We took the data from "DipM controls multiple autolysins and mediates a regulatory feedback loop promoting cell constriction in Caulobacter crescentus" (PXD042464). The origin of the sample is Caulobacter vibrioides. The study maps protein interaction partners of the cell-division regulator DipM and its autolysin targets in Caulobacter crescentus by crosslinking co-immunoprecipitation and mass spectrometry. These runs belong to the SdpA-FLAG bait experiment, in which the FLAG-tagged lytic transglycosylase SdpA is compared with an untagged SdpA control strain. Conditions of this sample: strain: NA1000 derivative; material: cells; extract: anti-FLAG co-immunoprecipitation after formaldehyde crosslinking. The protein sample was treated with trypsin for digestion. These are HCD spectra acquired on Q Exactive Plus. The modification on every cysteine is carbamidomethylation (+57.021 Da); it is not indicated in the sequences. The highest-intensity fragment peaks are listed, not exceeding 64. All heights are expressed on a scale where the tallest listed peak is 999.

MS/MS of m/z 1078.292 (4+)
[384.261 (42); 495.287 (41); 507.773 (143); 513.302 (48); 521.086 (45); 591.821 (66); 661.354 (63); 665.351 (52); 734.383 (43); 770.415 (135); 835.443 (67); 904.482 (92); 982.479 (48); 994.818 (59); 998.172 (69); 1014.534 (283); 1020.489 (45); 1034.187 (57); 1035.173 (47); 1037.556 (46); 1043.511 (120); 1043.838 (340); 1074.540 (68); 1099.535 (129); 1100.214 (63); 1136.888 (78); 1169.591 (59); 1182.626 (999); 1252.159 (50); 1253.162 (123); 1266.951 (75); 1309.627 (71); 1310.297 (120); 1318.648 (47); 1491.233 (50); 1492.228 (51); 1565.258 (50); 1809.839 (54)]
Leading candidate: AIAKEYEVADIDSETGDPIKRPATSADHFPAPFPNEIAAR (prob. 0.60)
Peak labels:
[384.261 (42) (b4); 495.287 (41) (b5-H2O); 507.773 (143) (y9++); 513.302 (48) (b5); 521.086 (45) (?); 591.821 (66) (y11++); 661.354 (63) (?); 665.351 (52) (y12++); 734.383 (43) (?); 770.415 (135) (y7); 835.443 (67) (?); 904.482 (92) (b8); 982.479 (48) (?); 994.818 (59) (?); 998.172 (69) (y28+++); 1014.534 (283) (y9); 1020.489 (45) (?); 1034.187 (57) (?); 1035.173 (47) (?); 1037.556 (46) (?); 1043.511 (120) (b29+++); 1043.838 (340) (b29+++ isotope); 1074.540 (68) (y20-NH3++); 1099.535 (129) (b31+++); 1100.214 (63) (?); 1136.888 (78) (?); 1169.591 (59) (?); 1182.626 (999) (y11); 1252.159 (50) (y23++); 1253.162 (123) (?); 1266.951 (75) (?); 1309.627 (71) (y36+++); 1310.297 (120) (?); 1318.648 (47) (b12); 1491.233 (50) (b28++); 1492.228 (51) (?); 1565.258 (50) (?); 1809.839 (54) (?)]